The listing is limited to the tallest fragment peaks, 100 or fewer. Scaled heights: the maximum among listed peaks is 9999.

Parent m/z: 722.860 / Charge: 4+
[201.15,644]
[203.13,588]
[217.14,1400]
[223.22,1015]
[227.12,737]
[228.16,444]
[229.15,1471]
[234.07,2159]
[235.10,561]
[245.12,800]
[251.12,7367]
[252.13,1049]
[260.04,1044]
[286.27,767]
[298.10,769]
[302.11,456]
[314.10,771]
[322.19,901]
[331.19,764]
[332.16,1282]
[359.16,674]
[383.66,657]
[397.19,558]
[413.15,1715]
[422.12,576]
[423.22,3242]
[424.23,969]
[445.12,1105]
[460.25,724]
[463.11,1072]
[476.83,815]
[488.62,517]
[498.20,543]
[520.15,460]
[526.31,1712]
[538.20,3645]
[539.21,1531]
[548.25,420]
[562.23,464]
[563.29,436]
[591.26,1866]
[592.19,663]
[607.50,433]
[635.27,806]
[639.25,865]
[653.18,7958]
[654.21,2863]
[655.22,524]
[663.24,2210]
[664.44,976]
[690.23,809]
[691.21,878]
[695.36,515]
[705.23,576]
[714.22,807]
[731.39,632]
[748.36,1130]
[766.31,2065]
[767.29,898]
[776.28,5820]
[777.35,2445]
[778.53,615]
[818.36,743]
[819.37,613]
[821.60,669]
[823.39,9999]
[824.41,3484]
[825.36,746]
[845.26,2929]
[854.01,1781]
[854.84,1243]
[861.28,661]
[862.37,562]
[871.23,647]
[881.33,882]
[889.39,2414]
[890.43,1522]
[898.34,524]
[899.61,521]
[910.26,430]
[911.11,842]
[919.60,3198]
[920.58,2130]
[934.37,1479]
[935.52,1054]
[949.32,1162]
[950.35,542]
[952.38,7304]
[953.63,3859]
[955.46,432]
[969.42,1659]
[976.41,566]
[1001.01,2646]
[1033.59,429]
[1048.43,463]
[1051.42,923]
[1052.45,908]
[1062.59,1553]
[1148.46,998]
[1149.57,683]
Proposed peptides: {"LHPEADLISGDVKPFSMVEGLDDTFR": "secure"}
PTMs: none
Chemical formula: C128H198N32O42S
Monoisotopic mass: 2887.4062 Da
Backbone bonds with an ion: 16 of 25
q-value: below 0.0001
Measured neutral mass: 2887.411 Da
Order not shown by the fragments: L1-H2, P3-A5, G10-D11, V12-S16, F25-R26
Annotation: 322.19 y_2; 423.22 y_3; 538.20 y_4; 653.18 y_5; 766.31 y_6; 383.66 y_6++; 823.39 y_7; 952.38 y_8; 476.83 y_8++; 1051.42 y_9; 526.31 y_9++; 251.12 b_2; 548.25 b_5; 663.24 b_6; 332.16 b_6++; 776.28 b_7; 889.39 b_8; 445.12 b_8++; 976.41 b_9; 1148.46 b_11; 854.01 b_16++; 919.60 b_17++; 969.42 b_18++; 934.37 y_8-H2O; 424.23 y_3 13C; 539.21 y_4 13C; 654.21 y_5 13C; 767.29 y_6 13C; 777.35 b_7 13C; 824.41 y_7 13C; 890.43 b_8 13C; 935.52 y_8-H2O 13C; 1149.57 b_11 13C

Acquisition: Material from Bacillus subtilis subsp. subtilis NCIB 3610 = ATCC 6051 = DSM 10 was analysed. Sample details: strain: NCIB 3610; material: pellicle biofilm cells; time: 28 h. The digesting enzyme was trypsin. Method used for fragmentation: HCD. Fragment m/z values are accurate only to about 0.5.